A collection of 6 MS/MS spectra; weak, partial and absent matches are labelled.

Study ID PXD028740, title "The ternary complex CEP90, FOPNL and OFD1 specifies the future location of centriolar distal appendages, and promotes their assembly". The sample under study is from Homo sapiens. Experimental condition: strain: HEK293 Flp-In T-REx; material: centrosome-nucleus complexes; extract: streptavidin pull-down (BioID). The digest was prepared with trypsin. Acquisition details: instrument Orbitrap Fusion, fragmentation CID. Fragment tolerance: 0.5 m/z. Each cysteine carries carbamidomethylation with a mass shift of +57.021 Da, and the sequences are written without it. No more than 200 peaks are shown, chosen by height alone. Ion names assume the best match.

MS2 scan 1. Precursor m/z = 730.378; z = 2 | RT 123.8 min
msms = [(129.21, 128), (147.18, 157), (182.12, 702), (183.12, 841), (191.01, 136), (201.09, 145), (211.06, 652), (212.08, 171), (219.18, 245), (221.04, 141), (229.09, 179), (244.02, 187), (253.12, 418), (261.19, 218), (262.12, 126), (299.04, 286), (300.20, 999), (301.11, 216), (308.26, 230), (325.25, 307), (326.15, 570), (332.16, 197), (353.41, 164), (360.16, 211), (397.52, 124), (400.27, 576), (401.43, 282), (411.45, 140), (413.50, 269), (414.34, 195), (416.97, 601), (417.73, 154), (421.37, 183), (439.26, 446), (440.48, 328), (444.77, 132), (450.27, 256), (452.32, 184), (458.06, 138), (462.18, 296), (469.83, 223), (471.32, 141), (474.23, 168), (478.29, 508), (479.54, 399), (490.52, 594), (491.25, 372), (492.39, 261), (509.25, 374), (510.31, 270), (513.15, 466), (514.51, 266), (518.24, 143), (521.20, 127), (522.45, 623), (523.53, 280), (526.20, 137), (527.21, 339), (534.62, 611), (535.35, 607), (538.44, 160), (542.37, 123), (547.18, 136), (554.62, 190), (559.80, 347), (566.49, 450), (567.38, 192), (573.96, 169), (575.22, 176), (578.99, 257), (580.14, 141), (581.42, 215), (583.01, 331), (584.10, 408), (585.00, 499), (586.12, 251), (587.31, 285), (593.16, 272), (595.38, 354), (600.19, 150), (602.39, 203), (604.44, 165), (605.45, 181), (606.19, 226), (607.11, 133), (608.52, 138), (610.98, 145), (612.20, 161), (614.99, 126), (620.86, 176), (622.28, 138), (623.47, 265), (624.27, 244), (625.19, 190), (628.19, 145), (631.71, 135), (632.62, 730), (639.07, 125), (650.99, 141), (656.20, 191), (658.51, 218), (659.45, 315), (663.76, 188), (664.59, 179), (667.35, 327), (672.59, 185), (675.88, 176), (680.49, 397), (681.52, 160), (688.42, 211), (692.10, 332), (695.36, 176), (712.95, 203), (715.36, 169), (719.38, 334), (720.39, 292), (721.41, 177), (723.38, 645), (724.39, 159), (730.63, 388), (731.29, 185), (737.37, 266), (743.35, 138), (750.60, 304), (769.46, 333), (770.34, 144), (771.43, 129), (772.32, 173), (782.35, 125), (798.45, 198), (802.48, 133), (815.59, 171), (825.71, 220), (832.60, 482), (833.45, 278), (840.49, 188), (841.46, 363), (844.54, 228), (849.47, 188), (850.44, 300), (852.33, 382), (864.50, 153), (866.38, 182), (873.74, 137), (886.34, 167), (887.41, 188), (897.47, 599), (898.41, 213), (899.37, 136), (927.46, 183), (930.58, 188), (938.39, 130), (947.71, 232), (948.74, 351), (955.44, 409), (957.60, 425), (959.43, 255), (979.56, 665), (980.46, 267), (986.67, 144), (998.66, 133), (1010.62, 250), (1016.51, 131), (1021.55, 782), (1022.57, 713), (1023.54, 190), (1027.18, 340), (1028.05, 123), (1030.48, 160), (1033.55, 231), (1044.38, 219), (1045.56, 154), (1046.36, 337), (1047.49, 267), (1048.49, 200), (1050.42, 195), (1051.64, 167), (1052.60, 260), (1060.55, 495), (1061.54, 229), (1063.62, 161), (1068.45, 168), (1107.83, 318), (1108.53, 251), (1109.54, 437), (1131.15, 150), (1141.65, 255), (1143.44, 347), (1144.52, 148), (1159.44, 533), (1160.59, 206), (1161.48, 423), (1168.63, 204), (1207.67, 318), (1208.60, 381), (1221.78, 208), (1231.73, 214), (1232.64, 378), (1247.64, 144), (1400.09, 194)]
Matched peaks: y1 (182.12), y2 (253.12), y3 (400.27), y4 (513.15), y6 (723.38), y9 (1021.55), y11 (1231.73), b2 (229.09), b3 (326.15), b4 (439.26), b7 (737.37), b10 (1060.55), b11 (1207.67), b3-H2O (308.26), b5-H2O (518.24), b7-H2O (719.38), a2 (201.09), y6 iso1 (724.39), b10 iso1 (1061.54)
Interpretation: EVPLPSNPILM[Oxidation]AY
Assignment confidence: secure
Backbone bonds with an ion: 8 of 12 | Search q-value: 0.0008 | Observed mass: 1458.741 Da

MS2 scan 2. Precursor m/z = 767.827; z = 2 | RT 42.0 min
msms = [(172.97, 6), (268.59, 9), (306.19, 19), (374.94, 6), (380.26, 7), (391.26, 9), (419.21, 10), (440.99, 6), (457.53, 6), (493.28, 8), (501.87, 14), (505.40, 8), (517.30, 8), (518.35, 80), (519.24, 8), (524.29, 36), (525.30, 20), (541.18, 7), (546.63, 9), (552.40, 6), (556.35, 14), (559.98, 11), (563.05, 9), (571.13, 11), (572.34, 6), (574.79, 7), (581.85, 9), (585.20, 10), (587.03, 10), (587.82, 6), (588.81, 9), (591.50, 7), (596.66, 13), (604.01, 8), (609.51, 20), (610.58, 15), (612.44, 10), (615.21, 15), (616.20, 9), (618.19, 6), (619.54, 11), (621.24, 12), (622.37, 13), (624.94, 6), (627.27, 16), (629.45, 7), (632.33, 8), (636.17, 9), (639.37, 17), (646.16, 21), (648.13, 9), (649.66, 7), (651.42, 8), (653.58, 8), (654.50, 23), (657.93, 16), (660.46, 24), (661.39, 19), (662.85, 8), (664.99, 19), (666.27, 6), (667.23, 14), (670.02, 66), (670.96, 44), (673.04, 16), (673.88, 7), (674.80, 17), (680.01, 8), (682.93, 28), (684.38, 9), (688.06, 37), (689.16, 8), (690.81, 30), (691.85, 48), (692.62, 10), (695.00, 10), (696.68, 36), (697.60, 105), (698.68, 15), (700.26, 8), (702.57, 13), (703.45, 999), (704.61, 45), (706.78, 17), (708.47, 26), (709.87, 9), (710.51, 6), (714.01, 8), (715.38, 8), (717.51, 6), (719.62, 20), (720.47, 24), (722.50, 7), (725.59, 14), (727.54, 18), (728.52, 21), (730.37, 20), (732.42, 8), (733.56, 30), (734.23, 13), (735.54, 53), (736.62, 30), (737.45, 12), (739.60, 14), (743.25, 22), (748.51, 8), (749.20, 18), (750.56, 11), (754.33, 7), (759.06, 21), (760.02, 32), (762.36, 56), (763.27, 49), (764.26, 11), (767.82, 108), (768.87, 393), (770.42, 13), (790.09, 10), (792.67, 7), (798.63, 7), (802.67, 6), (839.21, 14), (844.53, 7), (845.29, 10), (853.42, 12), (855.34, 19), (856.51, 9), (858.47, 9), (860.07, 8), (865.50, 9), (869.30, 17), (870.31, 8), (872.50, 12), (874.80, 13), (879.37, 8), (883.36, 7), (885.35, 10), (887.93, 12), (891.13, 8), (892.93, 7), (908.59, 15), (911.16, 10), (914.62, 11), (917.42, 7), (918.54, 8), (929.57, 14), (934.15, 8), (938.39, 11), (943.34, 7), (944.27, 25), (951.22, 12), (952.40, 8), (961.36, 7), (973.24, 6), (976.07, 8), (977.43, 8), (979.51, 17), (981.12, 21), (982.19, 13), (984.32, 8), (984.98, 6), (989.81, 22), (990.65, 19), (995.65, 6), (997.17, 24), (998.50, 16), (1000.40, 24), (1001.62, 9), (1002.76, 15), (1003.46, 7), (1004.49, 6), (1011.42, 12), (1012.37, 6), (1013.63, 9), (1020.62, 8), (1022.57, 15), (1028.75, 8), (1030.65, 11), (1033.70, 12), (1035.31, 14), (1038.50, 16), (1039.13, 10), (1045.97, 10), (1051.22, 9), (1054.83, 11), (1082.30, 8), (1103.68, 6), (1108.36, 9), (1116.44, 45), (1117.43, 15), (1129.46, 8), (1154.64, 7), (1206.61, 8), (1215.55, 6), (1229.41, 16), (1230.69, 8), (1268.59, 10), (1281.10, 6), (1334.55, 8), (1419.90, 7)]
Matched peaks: y5 (524.29), y10 (1116.44), p-H2O++ (759.06), y10 iso1 (1117.43)
Interpretation: AAYLNM[Oxidation]SEDPSHPS
Assignment confidence: favoured
Observed mass: 1533.639 Da

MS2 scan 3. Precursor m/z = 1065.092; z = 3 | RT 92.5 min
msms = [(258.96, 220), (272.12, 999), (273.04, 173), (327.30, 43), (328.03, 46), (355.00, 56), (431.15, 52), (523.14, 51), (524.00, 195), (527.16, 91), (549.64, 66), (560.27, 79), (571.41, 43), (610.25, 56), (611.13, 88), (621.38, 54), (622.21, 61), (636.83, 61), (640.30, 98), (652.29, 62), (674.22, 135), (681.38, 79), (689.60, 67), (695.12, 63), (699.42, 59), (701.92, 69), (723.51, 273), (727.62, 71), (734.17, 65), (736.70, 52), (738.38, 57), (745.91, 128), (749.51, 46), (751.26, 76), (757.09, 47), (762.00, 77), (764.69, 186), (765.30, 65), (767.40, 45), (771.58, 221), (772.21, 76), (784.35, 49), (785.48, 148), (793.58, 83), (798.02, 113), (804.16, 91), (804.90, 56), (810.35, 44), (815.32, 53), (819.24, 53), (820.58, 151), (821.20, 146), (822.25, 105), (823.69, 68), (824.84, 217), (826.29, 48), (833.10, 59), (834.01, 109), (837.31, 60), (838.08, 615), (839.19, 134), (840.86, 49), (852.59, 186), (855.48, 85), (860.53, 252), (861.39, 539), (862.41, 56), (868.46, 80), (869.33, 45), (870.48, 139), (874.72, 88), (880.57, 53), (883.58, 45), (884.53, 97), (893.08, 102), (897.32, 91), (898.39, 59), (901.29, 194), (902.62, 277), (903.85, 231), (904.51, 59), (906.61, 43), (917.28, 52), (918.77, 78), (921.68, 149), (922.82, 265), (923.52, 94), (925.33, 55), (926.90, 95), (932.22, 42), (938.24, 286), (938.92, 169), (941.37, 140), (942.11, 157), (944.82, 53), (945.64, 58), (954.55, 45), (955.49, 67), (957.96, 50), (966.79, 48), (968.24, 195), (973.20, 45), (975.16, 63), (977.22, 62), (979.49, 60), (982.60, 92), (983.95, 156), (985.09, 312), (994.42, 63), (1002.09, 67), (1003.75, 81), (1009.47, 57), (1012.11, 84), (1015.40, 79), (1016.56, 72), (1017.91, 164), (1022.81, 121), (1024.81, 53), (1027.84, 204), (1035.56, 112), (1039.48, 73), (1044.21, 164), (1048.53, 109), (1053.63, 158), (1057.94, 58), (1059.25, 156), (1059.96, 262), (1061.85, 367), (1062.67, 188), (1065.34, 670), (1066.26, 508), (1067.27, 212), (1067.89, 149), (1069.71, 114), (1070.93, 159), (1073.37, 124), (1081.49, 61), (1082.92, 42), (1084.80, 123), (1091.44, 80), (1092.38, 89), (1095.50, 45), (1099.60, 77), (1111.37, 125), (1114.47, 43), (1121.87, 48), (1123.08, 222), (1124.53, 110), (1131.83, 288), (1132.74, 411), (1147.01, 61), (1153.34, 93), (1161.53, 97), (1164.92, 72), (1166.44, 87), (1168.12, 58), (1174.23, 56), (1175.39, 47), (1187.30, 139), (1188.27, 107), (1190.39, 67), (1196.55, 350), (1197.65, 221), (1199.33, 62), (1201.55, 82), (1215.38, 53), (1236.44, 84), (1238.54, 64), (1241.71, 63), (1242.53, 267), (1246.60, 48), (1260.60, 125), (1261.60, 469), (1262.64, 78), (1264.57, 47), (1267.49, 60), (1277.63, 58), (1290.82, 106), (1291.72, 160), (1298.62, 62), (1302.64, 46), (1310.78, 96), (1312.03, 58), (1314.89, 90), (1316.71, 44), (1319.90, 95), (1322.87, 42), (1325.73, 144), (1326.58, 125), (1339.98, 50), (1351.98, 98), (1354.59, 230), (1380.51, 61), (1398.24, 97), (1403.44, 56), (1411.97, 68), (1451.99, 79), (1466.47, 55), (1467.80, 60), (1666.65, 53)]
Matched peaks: y2 (272.12), y7 (838.08), y8 (985.09), y13++ (764.69), y15++ (902.62), y16++ (938.24), y19++ (1131.83), y20++ (1196.55), y20+++ (798.02), b9 (1059.96), b15++ (861.39), y7 iso1 (839.19)
Interpretation: ENENGEEEEEEAEFGEEDLFHQ[Deamidated]QGDPR
Assignment confidence: outside chance
Other contenders: ENENGEEEEEEAEFGEEDLFHQQ[Deamidated]GDPR - outside chance; ENEN[Deamidated]GEEEEEEAEFGEEDLFHQQGDPR - outside chance
Too few site-determining ions to place the modification firmly.
Observed mass: 3192.254 Da

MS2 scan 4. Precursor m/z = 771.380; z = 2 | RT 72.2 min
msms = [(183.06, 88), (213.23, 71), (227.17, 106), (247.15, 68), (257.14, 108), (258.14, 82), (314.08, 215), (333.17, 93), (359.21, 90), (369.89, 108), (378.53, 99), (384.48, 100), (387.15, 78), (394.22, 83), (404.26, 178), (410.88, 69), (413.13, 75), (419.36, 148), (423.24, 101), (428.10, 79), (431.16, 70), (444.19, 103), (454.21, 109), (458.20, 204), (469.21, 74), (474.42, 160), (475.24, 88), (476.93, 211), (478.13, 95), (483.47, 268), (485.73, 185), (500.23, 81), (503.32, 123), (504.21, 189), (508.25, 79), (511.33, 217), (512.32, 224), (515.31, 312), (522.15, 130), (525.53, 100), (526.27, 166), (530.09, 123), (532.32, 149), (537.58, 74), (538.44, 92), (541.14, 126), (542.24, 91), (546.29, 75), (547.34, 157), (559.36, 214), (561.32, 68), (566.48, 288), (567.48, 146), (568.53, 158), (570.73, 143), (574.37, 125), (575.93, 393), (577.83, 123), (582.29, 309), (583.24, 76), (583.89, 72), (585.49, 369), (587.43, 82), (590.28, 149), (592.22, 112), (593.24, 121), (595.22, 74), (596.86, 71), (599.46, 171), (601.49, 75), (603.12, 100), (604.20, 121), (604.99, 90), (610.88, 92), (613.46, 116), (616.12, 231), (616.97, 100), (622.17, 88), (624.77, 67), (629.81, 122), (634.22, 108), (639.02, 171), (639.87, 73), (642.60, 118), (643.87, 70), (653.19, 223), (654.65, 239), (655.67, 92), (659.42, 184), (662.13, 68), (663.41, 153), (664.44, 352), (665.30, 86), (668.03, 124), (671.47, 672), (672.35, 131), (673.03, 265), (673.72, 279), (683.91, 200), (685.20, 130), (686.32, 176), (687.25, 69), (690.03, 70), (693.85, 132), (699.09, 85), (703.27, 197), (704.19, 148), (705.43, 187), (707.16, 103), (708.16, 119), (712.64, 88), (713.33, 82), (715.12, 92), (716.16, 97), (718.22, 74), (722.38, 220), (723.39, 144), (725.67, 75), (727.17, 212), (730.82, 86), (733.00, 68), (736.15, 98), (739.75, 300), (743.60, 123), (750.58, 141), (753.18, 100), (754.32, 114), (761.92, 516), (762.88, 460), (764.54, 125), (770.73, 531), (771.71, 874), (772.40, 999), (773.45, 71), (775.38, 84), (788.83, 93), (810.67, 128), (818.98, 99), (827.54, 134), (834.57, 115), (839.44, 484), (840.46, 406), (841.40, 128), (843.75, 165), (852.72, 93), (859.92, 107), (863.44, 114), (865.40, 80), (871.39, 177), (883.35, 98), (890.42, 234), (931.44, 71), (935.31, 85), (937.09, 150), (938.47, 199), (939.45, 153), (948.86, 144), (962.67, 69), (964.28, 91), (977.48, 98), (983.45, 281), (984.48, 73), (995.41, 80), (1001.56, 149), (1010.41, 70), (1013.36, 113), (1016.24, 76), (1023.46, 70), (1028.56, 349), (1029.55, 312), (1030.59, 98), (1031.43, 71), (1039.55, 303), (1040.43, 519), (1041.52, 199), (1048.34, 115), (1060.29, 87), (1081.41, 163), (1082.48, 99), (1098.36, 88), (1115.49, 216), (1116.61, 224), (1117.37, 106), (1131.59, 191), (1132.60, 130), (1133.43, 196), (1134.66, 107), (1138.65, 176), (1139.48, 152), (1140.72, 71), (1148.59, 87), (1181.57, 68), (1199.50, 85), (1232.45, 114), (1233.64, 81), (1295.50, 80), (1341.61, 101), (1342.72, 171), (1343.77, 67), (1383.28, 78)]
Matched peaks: y2 (227.17), y5 (454.21), y6 (511.33), y7 (582.29), y8 (653.19), y9 (839.44), y10 (938.47), y11 (1039.55), y12 (1138.65), b3 (257.14), b4 (404.26), b5 (503.32), b6 (604.20), b7 (703.27), b4-NH3 (387.15), b7-NH3 (686.32), b8-H2O (871.39), y7 iso1 (583.24), b7-NH3 iso1 (687.25), y10 iso1 (939.45), y12 iso1 (1139.48)
Interpretation: AGQM[Oxidation]VTVWAAGAGVAH
Assignment confidence: favoured
Observed mass: 1540.745 Da

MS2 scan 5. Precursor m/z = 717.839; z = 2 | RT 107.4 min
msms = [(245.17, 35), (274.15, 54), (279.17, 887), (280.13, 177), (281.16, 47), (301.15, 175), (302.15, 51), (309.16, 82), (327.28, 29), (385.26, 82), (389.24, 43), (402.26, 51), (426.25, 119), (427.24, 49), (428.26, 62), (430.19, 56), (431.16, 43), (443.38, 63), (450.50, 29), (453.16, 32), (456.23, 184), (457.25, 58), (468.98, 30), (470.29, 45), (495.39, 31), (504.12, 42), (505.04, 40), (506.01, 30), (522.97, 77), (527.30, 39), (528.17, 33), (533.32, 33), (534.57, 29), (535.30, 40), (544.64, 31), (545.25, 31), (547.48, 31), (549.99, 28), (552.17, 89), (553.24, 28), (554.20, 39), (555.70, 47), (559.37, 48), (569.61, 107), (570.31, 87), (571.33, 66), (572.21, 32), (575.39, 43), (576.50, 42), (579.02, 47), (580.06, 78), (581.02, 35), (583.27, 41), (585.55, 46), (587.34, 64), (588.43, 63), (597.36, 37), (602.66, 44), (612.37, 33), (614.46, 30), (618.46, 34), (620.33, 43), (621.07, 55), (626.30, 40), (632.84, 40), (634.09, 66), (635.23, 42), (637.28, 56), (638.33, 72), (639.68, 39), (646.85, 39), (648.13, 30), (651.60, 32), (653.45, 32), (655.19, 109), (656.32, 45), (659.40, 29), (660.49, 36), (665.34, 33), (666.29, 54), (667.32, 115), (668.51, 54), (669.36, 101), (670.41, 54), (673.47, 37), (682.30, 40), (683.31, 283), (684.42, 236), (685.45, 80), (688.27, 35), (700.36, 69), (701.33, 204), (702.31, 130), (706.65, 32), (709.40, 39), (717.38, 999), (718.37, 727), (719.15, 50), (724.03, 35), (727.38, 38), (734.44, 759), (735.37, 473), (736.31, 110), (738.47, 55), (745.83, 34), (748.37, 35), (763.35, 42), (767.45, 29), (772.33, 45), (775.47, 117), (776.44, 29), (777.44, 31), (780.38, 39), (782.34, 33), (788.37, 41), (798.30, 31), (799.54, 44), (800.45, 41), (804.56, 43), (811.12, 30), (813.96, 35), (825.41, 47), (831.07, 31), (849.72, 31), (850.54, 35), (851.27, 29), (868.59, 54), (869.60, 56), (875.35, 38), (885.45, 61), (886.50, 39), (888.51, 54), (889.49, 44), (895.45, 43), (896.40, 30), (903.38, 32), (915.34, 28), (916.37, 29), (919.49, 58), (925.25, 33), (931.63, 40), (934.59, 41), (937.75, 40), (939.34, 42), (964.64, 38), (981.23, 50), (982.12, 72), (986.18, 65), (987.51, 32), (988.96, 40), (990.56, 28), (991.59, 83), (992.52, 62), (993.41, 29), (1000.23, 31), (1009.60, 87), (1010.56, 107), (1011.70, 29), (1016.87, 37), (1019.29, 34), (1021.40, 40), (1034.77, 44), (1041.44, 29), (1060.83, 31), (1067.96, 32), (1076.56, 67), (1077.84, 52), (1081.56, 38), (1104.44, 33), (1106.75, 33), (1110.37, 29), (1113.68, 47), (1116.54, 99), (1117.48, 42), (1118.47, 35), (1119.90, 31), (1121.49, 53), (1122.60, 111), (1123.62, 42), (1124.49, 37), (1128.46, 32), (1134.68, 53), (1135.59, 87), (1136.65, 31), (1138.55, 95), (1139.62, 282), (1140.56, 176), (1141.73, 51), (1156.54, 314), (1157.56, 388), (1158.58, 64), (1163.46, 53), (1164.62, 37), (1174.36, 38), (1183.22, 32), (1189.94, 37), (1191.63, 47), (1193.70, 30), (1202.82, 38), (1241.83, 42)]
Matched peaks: y2 (279.17), y3 (426.25), y5 (637.28), y6 (734.44), b5 (456.23), b6 (570.31), b7 (701.33), b9 (895.45), b10 (1009.60), b11 (1156.54), b7-H2O (683.31), b8-H2O (780.38), b11-H2O (1138.55), a5 (428.26), b5 iso1 (457.25), y6 iso1 (735.37), b9 iso1 (896.40)
Interpretation: LGTPSNMPPNFPY
Assignment confidence: secure
Backbone bonds with an ion: 7 of 12 | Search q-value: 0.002 | Observed mass: 1433.663 Da

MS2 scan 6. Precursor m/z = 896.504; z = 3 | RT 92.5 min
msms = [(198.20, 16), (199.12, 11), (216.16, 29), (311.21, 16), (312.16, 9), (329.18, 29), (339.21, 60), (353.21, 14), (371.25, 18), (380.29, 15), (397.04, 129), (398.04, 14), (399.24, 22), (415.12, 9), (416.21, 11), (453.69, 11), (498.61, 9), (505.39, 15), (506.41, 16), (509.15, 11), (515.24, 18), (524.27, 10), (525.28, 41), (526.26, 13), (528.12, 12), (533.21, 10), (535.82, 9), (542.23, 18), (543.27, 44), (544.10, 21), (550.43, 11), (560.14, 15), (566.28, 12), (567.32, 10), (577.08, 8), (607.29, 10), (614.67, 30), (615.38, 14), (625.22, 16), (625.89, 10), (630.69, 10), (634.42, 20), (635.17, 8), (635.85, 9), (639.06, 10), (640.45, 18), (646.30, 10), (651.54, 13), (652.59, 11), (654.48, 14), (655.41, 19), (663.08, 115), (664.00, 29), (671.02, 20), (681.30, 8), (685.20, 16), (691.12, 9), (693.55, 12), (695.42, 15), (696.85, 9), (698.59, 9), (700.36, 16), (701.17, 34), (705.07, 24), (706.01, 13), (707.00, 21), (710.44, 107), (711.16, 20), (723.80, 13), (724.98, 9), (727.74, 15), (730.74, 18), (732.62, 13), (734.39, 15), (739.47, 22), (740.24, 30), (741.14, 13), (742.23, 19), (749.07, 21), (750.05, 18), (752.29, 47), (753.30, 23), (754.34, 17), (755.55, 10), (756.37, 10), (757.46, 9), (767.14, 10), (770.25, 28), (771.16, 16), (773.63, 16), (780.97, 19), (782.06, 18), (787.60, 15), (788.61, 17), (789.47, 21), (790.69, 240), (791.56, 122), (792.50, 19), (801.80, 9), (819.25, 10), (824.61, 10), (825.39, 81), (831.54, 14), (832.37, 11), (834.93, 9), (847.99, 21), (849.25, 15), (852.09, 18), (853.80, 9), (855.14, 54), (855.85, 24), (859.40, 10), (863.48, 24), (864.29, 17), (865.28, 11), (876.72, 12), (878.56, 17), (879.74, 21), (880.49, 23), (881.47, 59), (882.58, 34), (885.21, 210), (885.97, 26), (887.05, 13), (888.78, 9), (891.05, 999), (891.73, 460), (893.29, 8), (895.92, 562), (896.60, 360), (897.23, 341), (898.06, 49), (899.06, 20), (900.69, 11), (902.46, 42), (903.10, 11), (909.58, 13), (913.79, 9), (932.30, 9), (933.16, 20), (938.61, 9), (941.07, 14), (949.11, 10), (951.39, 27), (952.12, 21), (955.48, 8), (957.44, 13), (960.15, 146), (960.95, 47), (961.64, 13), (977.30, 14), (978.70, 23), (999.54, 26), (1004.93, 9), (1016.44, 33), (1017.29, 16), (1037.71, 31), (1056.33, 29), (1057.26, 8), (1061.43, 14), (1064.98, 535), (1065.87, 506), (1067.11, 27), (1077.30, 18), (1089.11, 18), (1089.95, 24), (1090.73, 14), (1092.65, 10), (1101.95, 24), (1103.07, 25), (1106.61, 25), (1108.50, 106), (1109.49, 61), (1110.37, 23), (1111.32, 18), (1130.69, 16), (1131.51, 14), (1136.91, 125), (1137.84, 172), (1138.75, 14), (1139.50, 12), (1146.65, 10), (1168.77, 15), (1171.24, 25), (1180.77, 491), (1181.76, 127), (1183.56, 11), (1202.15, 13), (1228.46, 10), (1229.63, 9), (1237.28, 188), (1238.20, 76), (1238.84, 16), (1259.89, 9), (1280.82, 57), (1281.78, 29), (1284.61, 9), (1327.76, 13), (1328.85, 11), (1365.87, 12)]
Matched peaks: y7++ (397.04), y12++ (663.08), y15++ (790.69), y20+++ (710.44), y22++ (1136.91), b2 (216.16), b3 (329.18), b11 (1108.50), b18++ (891.73), b4-NH3 (399.24), b6-NH3 (543.27), b9-H2O (880.49), b9-NH3 (881.47), y20++ or b22-H2O++ (1064.98), b6-NH3 iso1 (544.10), b9-NH3 iso1 (882.58), b11 iso1 (1109.49)
Interpretation: QSLSGSPLQPIPASPPPQIPPGLRPR
Assignment confidence: probable
Backbone bonds with an ion: 8 of 25 | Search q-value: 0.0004 | Observed mass: 2686.490 Da